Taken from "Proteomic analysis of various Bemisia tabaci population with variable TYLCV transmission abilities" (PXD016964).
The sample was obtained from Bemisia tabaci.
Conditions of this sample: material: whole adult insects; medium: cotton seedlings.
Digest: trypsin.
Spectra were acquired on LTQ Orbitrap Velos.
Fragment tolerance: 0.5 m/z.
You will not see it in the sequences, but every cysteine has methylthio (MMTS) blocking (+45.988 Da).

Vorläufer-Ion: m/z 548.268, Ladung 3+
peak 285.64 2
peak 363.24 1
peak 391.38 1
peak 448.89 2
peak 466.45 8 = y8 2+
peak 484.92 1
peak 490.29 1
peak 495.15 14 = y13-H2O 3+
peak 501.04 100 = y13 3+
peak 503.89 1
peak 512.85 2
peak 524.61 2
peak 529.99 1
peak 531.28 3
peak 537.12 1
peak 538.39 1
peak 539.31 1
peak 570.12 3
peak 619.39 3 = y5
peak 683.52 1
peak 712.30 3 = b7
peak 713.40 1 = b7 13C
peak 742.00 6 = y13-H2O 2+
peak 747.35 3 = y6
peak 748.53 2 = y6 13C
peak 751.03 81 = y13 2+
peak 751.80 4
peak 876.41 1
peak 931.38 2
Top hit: AAPGHYDPSQEVLMK, near certain, 99%
Theoretical neutral mass: 1641.7821 Da
Cleavages seen: 4 of 14
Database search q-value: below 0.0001
From protein: Zasp-like motif domain-containing protein (BEMITA_LOCUS12184, A0A9P0AMC1)
Position in protein: 38-52
Measured neutral mass: 1641.782 Da